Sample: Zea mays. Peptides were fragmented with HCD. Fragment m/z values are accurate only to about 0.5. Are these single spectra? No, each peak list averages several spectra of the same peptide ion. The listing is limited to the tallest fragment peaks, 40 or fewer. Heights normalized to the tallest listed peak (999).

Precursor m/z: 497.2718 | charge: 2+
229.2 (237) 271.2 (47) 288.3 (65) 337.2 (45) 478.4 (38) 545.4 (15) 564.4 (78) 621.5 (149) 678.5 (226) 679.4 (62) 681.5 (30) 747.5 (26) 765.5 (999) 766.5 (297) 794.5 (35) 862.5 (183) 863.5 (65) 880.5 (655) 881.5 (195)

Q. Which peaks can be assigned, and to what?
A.
564.4: y4
621.5: y5 +G
678.5: y6 +G
765.5: y7 +S
880.5: y8 +D
229.2: b2 +ID
271.2: y2-17
747.5: y7-18
862.5: y8-18
679.4: y6 isotope
766.5: y7 isotope
881.5: y8 isotope

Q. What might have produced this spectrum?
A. IDSGGYILR
Confidence: 0.99

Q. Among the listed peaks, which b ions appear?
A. b2.

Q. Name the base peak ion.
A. The ion observed at m/z 765.5 is y7. It represents the last 7 residues (SGGYILR), charge 1+.

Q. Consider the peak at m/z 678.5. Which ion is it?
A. m/z 678.5: y6, the last 6 residues (GGYILR), charge 1+.